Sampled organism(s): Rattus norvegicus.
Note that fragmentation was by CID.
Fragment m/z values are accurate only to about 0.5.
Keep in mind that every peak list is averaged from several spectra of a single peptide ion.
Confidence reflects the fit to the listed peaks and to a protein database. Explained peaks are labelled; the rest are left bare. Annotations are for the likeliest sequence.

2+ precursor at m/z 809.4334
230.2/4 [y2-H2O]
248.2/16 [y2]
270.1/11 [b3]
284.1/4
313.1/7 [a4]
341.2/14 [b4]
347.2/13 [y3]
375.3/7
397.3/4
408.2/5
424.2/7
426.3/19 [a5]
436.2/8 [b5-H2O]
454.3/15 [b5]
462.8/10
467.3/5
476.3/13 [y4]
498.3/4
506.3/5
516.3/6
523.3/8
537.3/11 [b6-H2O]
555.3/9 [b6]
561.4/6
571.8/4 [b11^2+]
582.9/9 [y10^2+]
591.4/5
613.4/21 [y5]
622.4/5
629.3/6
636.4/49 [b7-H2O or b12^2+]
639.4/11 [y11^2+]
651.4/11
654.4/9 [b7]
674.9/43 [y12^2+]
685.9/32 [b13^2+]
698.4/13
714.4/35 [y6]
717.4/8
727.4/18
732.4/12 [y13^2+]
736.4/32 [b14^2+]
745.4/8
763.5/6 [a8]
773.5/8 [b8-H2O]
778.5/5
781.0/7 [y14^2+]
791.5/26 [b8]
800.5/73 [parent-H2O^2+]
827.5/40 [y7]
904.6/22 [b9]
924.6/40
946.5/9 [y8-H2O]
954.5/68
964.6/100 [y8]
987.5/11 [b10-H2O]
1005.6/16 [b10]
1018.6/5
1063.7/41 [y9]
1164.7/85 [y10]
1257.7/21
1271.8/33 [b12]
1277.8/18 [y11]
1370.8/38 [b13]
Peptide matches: {"GPDALTVHLTHEVTK": "99%"}
Mods: none | Formula: C71H116N20O23 | Intensity explained: 77% | Bond coverage: 14 of 14 | Order not fixed by the main ion series: none